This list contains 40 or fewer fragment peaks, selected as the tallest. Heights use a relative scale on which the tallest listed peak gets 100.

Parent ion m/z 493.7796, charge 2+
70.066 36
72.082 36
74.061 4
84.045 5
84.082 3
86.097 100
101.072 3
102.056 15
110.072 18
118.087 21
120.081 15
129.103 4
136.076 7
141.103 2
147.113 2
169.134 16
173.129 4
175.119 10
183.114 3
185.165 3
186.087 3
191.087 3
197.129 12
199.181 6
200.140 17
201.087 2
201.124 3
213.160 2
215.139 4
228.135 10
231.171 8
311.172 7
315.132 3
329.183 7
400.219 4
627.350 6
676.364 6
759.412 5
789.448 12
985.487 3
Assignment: NITLNAELV (0.99)
Chemical formula: C43H75N11O15; Calculated monoisotopic mass: 985.5444 Da; Error: +0.2 ppm; From protein: Peroxiredoxin OsmC (osmC, A0ABY3Z6D7); Protein's organism: Streptomyces rimosus; Observed mass: 985.545 Da; Order taken from the database: N1-I2, L4-A6
Annotated peaks:
Imm-V: 72.082
Imm-T: 74.061
Imm-E-H2O: 84.045
Imm-L/I: 86.097
Imm-E: 102.056
y1: 118.087
internal NA: 186.087
internal IT-H2O: 197.129
a2: 200.140
internal AE: 201.087
y2-H2O: 213.160
internal IT: 215.139
b2: 228.135
y2: 231.171
b3-H2O: 311.172
internal NAE: 315.132
b3: 329.183
internal TLNA: 400.219
b6: 627.350

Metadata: The sample originates from Streptomyces rimosus subsp. rimosus. Proteins were cut into peptides with trypsin. Mass spectrometer used: Q Exactive HF. Charge deconvolution was applied to those fragments whose charge was readable.